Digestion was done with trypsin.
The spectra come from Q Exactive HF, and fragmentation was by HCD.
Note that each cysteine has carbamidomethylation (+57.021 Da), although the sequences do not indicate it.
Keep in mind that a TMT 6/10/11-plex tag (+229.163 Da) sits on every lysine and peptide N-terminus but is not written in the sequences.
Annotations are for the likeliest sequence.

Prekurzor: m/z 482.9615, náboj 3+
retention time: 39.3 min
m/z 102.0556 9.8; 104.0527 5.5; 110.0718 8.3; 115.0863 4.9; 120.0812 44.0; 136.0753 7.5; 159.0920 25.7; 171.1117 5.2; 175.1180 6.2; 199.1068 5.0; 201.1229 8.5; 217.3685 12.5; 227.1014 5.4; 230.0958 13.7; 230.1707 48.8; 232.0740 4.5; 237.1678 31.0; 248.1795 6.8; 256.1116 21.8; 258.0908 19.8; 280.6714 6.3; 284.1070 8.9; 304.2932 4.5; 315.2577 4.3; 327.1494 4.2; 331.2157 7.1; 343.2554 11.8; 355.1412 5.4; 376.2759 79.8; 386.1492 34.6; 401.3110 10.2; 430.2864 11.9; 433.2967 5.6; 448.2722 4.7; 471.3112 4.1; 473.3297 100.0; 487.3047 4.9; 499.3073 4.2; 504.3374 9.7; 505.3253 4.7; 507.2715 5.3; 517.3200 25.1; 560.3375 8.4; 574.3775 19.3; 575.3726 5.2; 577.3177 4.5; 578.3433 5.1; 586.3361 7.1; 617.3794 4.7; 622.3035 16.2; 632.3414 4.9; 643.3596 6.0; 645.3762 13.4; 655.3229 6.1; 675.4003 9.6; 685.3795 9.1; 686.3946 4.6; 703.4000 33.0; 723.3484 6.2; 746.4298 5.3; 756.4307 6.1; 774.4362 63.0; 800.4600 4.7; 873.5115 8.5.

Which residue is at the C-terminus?
Lysine [K].

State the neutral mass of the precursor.
1445.863 Da = 3 × (m/z − 1.00728).

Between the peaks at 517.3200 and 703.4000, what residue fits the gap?
The gap comes to 186.0800. The residue that fits is tryptophan (W), residue mass 186.0793.

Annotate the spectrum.
159.0920 (imm. W); 171.1117 (internal AV); 199.1068 (internal TP); 201.1229 (internal VT); 230.1707 (cleaved tag); 237.1678 (y2 2+); 331.2157 (b1); 376.2759 (y1); 430.2864 (b2); 473.3297 (y2); 499.3073 (b3-H2O); 517.3200 (b3); 574.3775 (y3); 675.4003 (a4); 703.4000 (b4); 756.4307 (b5-H2O); 774.4362 (b5); 873.5115 (b6)

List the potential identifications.
TVSWAVTPK
Confidence in the match: very high, 99%

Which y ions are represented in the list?
y1, y2 and y3.

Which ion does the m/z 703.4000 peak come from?
The m/z 703.4000 peak is b4, meaning the first 4 residues (TVSW), charge 1+.

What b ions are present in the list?
b1, b2, b3, b4, b5 and b6.

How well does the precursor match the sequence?
The calculated m/z is 482.9622, so the error is -1.5 ppm.